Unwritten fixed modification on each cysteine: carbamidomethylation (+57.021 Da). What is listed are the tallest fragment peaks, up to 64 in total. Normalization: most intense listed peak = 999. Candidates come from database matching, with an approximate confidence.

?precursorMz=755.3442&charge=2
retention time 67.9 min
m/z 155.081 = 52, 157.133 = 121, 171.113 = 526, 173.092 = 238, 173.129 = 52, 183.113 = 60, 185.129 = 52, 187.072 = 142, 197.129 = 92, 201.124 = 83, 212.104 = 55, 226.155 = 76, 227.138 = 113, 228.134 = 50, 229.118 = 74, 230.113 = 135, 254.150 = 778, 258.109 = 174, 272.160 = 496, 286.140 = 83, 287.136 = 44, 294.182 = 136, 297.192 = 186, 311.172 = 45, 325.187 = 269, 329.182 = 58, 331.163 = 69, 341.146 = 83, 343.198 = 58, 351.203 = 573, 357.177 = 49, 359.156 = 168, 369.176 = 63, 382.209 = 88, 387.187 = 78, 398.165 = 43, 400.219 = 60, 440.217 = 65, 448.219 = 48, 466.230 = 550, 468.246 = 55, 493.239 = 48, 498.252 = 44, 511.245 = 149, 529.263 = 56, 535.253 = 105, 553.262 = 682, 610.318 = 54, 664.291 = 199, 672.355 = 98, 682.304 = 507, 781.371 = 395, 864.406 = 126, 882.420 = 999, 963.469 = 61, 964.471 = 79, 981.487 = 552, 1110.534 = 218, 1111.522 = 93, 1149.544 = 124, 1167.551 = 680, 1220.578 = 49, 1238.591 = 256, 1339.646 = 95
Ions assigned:
672.355: y6
964.471: y8 +YE
185.129: b2 +AL
157.133: a2
272.160: a3
Suggested sequence: ALDDMYEPEEAVK
Confidence in the match: probable
Chemical formula: C65H100N14O25S; Theoretical neutral mass: 1508.6705 Da; Share of listed intensity explained: 7%; Cleavages seen: 3 of 12; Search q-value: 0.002; Source protein: ABC-type branched-chain amino acid transport system, periplasmic component (Rmet_3153, Q1LIK1); Protein positions: 92-104; Neutral mass: 1508.674 Da; Order not shown by the fragments: A1-L2, D3-M5, Y6-E7, P8-K13

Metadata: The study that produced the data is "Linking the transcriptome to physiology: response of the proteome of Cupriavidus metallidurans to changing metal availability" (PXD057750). The sample comes from Cupriavidus metallidurans CH34. Conditions of this sample: medium: Tris-buffered mineral salt medium with sodium gluconate. Cleaved with trypsin. Fragmentation: HCD; instrument: Orbitrap Exploris 480.